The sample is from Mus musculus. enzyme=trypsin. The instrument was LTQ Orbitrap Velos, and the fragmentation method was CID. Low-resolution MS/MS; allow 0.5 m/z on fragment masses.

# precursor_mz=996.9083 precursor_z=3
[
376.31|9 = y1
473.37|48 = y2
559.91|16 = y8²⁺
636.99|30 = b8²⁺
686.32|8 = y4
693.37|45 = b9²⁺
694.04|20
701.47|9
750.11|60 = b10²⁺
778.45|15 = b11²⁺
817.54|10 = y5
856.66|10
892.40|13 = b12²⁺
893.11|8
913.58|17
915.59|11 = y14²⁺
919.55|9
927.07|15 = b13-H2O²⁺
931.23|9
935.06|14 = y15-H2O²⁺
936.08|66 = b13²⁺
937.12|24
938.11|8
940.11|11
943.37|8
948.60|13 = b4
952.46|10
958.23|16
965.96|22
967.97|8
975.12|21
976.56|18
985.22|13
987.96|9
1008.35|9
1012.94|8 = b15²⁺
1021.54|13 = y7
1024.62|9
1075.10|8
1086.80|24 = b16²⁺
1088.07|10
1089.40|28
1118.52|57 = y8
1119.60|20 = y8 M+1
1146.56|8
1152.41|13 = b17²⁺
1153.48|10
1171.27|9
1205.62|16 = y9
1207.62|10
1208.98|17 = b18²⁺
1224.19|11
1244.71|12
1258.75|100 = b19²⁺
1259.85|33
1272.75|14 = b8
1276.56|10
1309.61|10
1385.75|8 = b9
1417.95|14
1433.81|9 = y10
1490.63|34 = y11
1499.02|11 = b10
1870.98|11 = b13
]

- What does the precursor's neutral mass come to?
  Mass (neutral) 2987.703 Da, computed as (m/z − 1.00728) × 3.

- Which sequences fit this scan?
  [TMT6plex]-K[TMT6plex]LTFPGGLLIGC[Nethylmaleimide]SPGFMNVPK[TMT6plex]
Posterior probability: 99%
Other possibilities: none found